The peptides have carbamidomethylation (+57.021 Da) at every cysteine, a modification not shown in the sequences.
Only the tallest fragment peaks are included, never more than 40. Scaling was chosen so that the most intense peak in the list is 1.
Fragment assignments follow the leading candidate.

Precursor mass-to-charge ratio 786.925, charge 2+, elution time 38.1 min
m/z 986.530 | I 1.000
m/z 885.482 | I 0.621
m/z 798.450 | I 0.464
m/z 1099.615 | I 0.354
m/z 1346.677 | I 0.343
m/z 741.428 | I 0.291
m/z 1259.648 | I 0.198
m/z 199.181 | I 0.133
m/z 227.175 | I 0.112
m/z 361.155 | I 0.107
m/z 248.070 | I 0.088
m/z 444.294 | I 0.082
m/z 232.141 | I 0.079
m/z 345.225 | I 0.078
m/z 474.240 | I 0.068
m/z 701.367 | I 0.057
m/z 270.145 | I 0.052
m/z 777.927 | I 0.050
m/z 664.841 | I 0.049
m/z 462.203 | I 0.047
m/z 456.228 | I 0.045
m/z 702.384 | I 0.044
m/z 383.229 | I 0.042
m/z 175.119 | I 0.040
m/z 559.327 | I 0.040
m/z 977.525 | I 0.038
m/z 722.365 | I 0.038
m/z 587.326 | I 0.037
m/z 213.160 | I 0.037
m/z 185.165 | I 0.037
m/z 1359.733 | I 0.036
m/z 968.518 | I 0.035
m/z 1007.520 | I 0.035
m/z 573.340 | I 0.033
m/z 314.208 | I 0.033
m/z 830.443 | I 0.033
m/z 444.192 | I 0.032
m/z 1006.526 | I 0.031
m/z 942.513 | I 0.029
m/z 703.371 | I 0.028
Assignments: 175.119: y1, 232.141: y2, 345.225: y3, 444.294: y4, 573.340: y5, 741.428: y7, 798.450: y8, 885.482: y9, 986.530: y10, 1099.615: y11, 1259.648: y12, 1346.677: y13, 227.175: b2, 314.208: b3, 474.240: b4, 587.326: b5, 968.518: y10-H2O, 664.841: y13-H2O++, 456.228: b4-H2O, 199.181: a2, 559.327: a5, 777.927: p-H2O++, 185.165: internal-VL-CO, 213.160: internal-VL, 248.070: internal-SC, 361.155: internal-LSC, 462.203: internal-SCLT
Proposed sequence: LLSCLTSGPAEVLGR
Estimated probability: 99%
PTMs: only the fixed ones; Intensity explained: 90%; Cleavages seen: 12 of 14; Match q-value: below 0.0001; Protein: Dihydroorotase (pyrC, A0A0D8FVS4); Protein positions: 364-378; Precursor neutral mass: 1571.835 Da

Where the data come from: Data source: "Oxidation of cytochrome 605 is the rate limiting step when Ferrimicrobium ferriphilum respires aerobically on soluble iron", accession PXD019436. Material from Ferrimicrobium acidiphilum DSM 19497 was analysed. Conditions of this sample: strain: DSM 19497; material: cells. The protease used was trypsin. Mass spectrometer: Orbitrap Fusion. Fragmentation method: HCD.